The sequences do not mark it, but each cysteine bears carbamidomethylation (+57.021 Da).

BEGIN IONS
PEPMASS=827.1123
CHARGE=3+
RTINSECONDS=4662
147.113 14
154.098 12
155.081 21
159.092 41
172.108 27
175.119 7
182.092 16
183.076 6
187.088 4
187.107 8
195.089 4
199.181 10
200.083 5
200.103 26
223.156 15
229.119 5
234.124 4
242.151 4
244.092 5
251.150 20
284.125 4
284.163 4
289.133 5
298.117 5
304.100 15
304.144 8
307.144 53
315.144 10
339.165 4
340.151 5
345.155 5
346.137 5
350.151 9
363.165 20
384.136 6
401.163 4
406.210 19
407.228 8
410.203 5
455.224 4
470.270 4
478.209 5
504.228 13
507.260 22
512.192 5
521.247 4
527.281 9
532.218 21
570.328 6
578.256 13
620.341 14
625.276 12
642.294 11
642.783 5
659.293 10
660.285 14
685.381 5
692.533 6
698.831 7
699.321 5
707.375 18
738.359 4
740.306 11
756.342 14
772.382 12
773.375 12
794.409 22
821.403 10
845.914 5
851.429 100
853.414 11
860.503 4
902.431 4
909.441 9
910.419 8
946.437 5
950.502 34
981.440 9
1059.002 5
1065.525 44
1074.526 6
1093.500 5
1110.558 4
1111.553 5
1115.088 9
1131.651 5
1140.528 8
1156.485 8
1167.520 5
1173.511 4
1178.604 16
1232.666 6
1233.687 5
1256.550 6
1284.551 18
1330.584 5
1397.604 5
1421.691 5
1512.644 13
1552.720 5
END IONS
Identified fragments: y1+ +R (175.119); y7+ (860.503); y10+ +ASI (1131.651); y12++ +HT (685.381); y20++ (1115.088); b2+ +HL (251.150); b10+ (1110.558); a2+ (223.156); b10+ iso1 (1111.553)
Suggested sequence: HLGAAERDFIHTASINFLTPLR
Confidence: weak, 60%
Runners-up: none of these [weak, 40%]
Precursor neutral mass: 2478.315 Da
Probably co-isolated: QAYWQIHMDQLDVGSSLTVCK, 3+, precursor 827.06. Ions: y1+ (147.113); b2+ (200.103); y2+ (307.144); b3+ (363.165); y3+ (406.210); y4+ (507.260); y5+ (620.341); y6+ (707.375); y7+ (794.409); y8+ (851.429); y9+ (950.502); y10+ (1065.525); b9+ (1173.511); y11+ (1178.604); y13+ (1421.691)

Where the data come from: Species of origin: Bos taurus. Sample details: material: anterior pituitary; time: 21 weeks of age. The protease used was trypsin. Instrument: Q Exactive HF; fragmentation: HCD.